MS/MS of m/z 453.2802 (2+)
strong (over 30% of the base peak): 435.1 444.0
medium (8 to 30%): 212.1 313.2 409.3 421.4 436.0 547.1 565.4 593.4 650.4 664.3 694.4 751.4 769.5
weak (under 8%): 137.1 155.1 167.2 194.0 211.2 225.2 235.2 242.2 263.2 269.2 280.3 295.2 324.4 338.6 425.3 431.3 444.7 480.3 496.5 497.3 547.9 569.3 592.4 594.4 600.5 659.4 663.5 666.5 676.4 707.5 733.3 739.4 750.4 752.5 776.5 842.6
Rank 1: R[Label:13C(6)15N(4)]IEALTGK[Label:13C(6)15N(2)]
Conf.: 99%
Mods: a heavy SILAC label on R1 and a heavy SILAC label on K8
Explained intensity: 59%
Bonds covered: 5 of 7
Precursor neutral mass: 904.546 Da
Residues the ladder does not order: I2-E3, A4-L5
Peak identities: 137.1 is y1-H2O; 155.1 is y1; 194.0 is y2-H2O; 212.1 is y2; 295.2 is y3-H2O; 313.2 is y3; 409.3 is b3; 444.0 is parent-H2O++; 497.3 is y5; 565.4 is a5; 593.4 is b5; 594.4 is b5 iso1; 666.5 is a6; 676.4 is b6-H2O; 694.4 is b6; 739.4 is y7; 751.4 is b7; 752.5 is b7 iso1

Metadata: organism=Staphylococcus aureus subsp. aureus str. Newman. Protease for the digest: trypsin. Fragment masses are of low resolution, good to about 0.5 m/z.